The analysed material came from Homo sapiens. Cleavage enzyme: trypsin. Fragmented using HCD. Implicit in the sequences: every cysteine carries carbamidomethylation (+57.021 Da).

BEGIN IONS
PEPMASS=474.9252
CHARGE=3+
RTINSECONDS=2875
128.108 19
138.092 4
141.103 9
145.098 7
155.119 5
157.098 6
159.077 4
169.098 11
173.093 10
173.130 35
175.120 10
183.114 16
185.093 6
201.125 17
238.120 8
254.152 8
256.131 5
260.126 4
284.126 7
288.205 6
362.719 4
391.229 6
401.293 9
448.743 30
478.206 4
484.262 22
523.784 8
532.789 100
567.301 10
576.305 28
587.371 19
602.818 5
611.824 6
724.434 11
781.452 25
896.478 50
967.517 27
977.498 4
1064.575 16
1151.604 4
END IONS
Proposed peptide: VTASPAN[Deamidated]GHWLLR
Confidence in the match: 0.99
Mods: deamidation on N7
Share of listed intensity explained: 93%
Bonds covered: 11 of 12
Protein: Erythroid membrane-associated protein (ERMAP, Q96PL5)
Taxon: Homo sapiens
Order not fixed by the main ion series: V1-T2
Ions assigned: 532.789 [y9++]; 896.478 [y7+]; 173.130 [a2+]; 448.743 [y7++]; 576.305 [y10++]; 967.517 [y8+]; 781.452 [y6+]; 484.262 [y8++]; 587.371 [y4+]; 201.125 [b2+]; 1064.575 [y9+]; 183.114 [b2-H2O+]; 169.098 [internal PA]; 724.434 [y5+]; 175.120 [y1+]; 567.301 [y10-H2O++]; 173.093 [internal TA]; 141.103 [internal PA-CO]; 401.293 [y3+]; 254.152 [b3-H2O+]; 238.120 [internal ASP-H2O]; 284.126 [internal PAN[Deamidated]]; 145.098 [internal TA-CO]; 157.098 [internal SP-CO]; 391.229 [y6++]; 185.093 [internal SP]; 288.205 [y2+]; 611.824 [y11++]; 256.131 [internal ASP]; 602.818 [y11-H2O++]; 1151.604 [y10+]; 362.719 [y5++]; 260.126 [internal TAS]; 478.206 [internal PAN[Deamidated]GH]; 159.077 [internal AS]